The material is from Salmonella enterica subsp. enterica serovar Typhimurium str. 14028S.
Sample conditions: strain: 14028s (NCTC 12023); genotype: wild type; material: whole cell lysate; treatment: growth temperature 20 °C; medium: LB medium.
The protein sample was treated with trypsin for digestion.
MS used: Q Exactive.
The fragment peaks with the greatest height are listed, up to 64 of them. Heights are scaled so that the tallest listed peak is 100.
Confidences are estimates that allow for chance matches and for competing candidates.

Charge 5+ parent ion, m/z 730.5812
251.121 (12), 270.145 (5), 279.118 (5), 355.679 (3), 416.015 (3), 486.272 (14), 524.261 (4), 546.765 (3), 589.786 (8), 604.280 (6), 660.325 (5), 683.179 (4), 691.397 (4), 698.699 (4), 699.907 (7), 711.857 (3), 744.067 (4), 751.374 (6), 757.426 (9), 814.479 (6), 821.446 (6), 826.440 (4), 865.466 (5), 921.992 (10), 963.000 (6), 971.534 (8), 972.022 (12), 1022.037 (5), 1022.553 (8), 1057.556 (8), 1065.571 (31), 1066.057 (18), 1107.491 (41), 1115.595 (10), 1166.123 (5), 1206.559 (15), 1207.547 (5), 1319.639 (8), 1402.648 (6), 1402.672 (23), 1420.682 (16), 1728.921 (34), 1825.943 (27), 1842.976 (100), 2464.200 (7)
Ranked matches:
1) MFEQRVNSDVLTVSTVNSQDQVTQKPLRDSVK (fairly confident)
Formula: C154H258N46O54S | Precursor mass error: +3.3 ppm | Backbone bonds with an ion: 14 of 31 | Organism: Salmonella typhimurium | Measured neutral mass: 3647.870 Da
Peak assignments:
| m/z | ion |
|---|---|
| 814.48 | y(7) |
| 699.91 | y(12)++ |
| 757.43 | y(13)++ |
| 821.45 | y(14)++ |
| 1728.92 | y(15) |
| 1842.98 | y(16) |
| 921.99 | y(16)++ |
| 971.53 | y(17)++ |
| 1022.04 | y(18)++ |
| 1065.57 | y(19)++ |
| 279.12 | b(2) |
| 1107.49 | b(9) |
| 1206.56 | b(10) |
| 1319.64 | b(11) |
| 660.33 | b(11)++ |
| 1420.68 | b(12) |
| 691.40 | y(12)-NH3++ |
| 1825.94 | y(16)-NH3 |
| 963.00 | y(17)-NH3++ |
| 1402.67 | b(12)-H2O |
| 751.37 | b(13)-H2O++ |
| 251.12 | a(2) |